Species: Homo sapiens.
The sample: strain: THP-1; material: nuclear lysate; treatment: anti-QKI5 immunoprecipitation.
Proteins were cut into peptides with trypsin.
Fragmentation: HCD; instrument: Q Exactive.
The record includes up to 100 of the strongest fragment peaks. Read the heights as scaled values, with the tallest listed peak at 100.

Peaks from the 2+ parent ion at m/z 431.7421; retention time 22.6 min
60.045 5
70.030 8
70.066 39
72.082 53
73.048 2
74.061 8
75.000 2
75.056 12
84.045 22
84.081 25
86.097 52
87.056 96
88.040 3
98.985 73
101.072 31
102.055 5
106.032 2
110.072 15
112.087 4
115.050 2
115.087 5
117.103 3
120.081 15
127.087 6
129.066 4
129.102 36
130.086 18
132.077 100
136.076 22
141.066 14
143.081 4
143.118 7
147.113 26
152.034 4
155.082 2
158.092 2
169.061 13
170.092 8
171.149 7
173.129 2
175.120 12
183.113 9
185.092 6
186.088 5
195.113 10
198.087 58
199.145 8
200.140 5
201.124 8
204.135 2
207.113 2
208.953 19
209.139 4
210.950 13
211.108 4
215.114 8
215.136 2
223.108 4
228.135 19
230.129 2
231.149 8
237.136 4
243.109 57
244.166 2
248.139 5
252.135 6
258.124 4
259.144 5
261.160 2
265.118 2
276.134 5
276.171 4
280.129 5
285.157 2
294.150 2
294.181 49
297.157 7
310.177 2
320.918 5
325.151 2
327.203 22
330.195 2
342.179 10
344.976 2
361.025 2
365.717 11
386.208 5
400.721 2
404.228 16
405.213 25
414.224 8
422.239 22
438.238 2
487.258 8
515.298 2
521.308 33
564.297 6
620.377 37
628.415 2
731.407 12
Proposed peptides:
  [Carbamidomethyl]-GQVVQFK (probable)
PTMs: carbamidomethylation on the N-terminus
Molecular formula: C39H63N11O11
Calculated monoisotopic mass: 861.4709 Da
Mass error: -1.4 ppm
Matched intensity: 46%
Bond coverage: 6 of 6
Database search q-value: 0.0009
Species: Homo sapiens
Measured neutral mass: 861.470 Da
Order taken from the database: none
Matched peaks:
87.056 a1
243.109 b2
72.082 imm(V)
294.181 y2
620.377 y5
129.102 y1-H2O
521.308 y4
101.072 imm(Q)
147.113 y1
84.081 imm(K-NH3)
405.213 y3-NH3
422.239 y3
84.045 imm(Q-NH3)
327.203 QVV internal
130.086 y1-NH3
404.228 y3-H2O
120.081 imm(F)
731.407 y6-NH3
342.179 b3
215.114 a2
276.171 y2-H2O
115.050 b1
261.160 y4++
325.151 b3-NH3